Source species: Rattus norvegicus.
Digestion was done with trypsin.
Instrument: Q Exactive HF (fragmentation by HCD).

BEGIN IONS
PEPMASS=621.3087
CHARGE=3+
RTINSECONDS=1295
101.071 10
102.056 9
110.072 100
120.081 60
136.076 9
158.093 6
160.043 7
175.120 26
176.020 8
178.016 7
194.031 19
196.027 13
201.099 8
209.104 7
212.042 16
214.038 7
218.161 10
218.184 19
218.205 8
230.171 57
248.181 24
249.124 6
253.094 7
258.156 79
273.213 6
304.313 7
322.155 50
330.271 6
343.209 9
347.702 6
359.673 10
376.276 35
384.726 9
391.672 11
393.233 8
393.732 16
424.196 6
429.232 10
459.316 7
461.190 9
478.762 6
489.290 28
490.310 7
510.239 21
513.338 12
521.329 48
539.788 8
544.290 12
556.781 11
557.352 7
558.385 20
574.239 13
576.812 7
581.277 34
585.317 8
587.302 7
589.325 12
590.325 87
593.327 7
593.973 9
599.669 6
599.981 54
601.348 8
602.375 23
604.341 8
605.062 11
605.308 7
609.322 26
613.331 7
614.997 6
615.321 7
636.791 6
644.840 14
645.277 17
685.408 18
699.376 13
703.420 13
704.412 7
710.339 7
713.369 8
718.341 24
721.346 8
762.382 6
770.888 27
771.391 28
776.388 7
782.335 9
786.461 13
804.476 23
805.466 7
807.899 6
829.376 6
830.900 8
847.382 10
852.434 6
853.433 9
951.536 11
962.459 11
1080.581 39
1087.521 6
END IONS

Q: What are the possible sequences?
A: (tmt)-TGTITTFEHAHN(deam)M(ox)R - 99%

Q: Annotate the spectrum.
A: imm(E) (102.056); imm(H) (110.072); imm(F) (120.081); y1-NH3 (158.093); y1 (175.120); tag ion (230.171); y2-CH4SO (258.156); y2 (322.155); y6-CH4SO++ (359.673); y6++ (391.672); HAHN(deam) internal (461.190); b3 (489.290); y4-CH4SO (510.239); y4 (574.239); y5-CH4SO (581.277); b4 (602.375); b9++ (609.322); b10++ (644.840); y5 (645.277); b5-H2O (685.408); b5 (703.420); b11++ (713.369); y6-CH4SO (718.341); b12-NH3++ (762.382); b12++ (770.888); b12++ isotope (771.391); y6 (782.335); b6-H2O (786.461); b6 (804.476); y7-CH4SO (847.382); b7 (951.536); b8 (1080.581)

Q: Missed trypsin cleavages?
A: Count: 0.

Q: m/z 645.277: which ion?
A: The peak at m/z 645.277 is y5: the last 5 residues (AHNMR), charge 1+.

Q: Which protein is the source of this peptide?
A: Elongation factor 2 (Eef2, P05197), residues 482 to 495.